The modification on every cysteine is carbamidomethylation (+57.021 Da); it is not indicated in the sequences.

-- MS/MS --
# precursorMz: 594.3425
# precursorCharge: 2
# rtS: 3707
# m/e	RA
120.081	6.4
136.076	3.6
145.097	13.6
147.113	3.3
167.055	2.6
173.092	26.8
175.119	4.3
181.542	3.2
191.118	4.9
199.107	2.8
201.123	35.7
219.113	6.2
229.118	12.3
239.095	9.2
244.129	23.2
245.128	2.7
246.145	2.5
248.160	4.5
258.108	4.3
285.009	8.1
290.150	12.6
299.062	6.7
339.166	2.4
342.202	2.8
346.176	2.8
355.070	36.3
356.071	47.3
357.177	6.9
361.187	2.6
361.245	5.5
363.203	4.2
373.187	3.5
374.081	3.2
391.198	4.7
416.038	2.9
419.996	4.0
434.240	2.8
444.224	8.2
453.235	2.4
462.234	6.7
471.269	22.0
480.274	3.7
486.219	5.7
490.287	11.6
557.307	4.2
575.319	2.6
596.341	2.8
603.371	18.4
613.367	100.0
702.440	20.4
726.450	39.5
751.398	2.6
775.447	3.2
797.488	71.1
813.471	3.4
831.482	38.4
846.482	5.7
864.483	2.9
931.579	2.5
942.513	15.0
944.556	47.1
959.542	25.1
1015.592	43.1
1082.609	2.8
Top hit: TAAFALPVLER
Confidence: near certain, 99%
Other possibilities: none in contention
Modified residues: none; Monoisotopic mass: 1186.6710 Da; Mass error: -0.5 ppm; Explained intensity: 53%; Bonds covered: 6 of 10; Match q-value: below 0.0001; Observed mass: 1186.670 Da; Residues the ladder does not order: T1-A2, P7-E10
Peak annotations: imm. F = 120.08 | a2 = 145.10 | b2 = 173.09 | y1 = 175.12 | int AF-CO = 191.12 | int AF = 219.11 | b3 = 244.13 | int AAF = 290.15 | int VLE = 342.20 | int AAFA = 361.19 | a4 = 363.20 | b4-H2O = 373.19 | b4 = 391.20 | a5 = 434.24 | b5-H2O = 444.22 | b5 = 462.23 | b6-H2O = 557.31 | b6 = 575.32 | y5-NH3 = 596.34 | y5 = 613.37 | y6 = 726.45 | y7 = 797.49 | y8 = 944.56 | y9 = 1015.59
Likely interfering peptide: DLQEVIELTK, 2+, precursor 594.33. Ions: y1 = 147.11 | b2 = 229.12 | y2 = 248.16 | b3 = 357.18 | y3 = 361.25 | b4 = 486.22 | y4 = 490.29 | y5 = 603.37 | y6 = 702.44 | y7 = 831.48 | y8 = 959.54

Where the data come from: The biological material was derived from Homo sapiens. Recorded for this sample: strain: JVM2; material: nuclear protein extract; genotype: BioID2-SOX11 fusion; treatment: doxycycline 0.1 ug/mL and biotin 50 uM; time: 24 h; extract: streptavidin pull-down of biotinylated proteins. The protease here was trypsin. The mass spectrometer used was Orbitrap Fusion Lumos, with HCD as the fragmentation method.